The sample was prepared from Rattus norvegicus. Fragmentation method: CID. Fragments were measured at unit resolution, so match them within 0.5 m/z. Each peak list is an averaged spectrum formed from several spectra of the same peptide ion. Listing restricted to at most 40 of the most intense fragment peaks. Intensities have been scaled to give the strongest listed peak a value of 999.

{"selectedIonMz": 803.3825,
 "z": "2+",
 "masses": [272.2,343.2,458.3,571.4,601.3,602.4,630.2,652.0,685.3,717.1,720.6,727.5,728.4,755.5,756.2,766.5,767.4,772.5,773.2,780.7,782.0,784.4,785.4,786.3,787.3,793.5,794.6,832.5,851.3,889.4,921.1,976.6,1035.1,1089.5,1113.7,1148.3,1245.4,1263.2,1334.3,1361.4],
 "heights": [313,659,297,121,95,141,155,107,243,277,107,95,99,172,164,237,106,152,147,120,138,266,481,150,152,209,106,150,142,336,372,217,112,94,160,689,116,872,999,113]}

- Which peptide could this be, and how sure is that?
  [+42.0106]-MEVDLSGFNIDAPR (firm, 99%)

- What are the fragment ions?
  272.2: y2 +PR
343.2: y3 +A
458.3: y4 +D
571.4: y5 +I
685.3: y6 +N
832.5: y7 +F
889.4: y8 +G
976.6: y9 +S
1089.5: y10 +L
630.2: b5
921.1: b8 +SGF
1148.3: b10 +NI
1263.2: b11 +D
1334.3: b12 +A
756.2: b7-H2O
1245.4: b11-H2O
717.1: b6 or y13++

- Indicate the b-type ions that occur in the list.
  b5, b8, b10, b11 and b12.

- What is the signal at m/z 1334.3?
  Peak at m/z 1334.3, assigned b12: the first 12 residues (MEVDLSGFNIDA), charge 1+.

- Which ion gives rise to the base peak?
  m/z 1334.3 is identified as b12, representing the first 12 residues (MEVDLSGFNIDA), charge 1+.

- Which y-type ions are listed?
  y2, y3, y4, y5, y6, y7, y8, y9 and y10.